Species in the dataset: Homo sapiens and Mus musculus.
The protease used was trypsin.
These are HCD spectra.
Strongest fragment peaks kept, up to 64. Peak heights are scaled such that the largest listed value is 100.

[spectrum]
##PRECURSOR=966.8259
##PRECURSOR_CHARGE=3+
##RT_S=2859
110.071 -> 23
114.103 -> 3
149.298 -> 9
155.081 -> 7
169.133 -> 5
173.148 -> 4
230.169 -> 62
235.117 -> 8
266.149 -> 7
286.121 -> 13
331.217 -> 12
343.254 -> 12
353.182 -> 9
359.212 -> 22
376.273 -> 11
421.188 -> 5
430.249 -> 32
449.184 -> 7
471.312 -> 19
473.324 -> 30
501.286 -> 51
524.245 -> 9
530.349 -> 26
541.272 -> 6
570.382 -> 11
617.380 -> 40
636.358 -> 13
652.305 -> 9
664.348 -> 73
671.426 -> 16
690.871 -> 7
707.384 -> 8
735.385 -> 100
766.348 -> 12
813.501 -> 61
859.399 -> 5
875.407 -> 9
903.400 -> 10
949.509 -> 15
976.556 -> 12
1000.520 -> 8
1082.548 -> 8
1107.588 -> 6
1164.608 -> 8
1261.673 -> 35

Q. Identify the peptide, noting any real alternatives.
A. (+229.16)-EAAYAPPASGNQNHPGMYPVSGPK(+229.16) (99%)

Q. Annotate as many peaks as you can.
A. 376.273 is y1+; 473.324 is y2+; 530.349 is y3+; 617.380 is y4+; 813.501 is y6+; 976.556 is y7+; 1107.588 is y8+; 1164.608 is y9+; 1261.673 is y10+; 1082.548 is y19++; 359.212 is b1+; 430.249 is b2+; 501.286 is b3+; 664.348 is b4+; 735.385 is b5+; 1000.520 is b8+; 690.871 is y11-H2O++; 859.399 is b15-NH3++; 331.217 is a1+; 636.358 is a4+; 155.081 is PG internal; 235.117 is HP internal; 266.149 is APP internal; 286.121 is PGM internal; 353.182 is PPAS internal; 449.184 is PGMY internal; 524.245 is PPASGN internal; 110.071 is immonium H; 230.169 is whole tag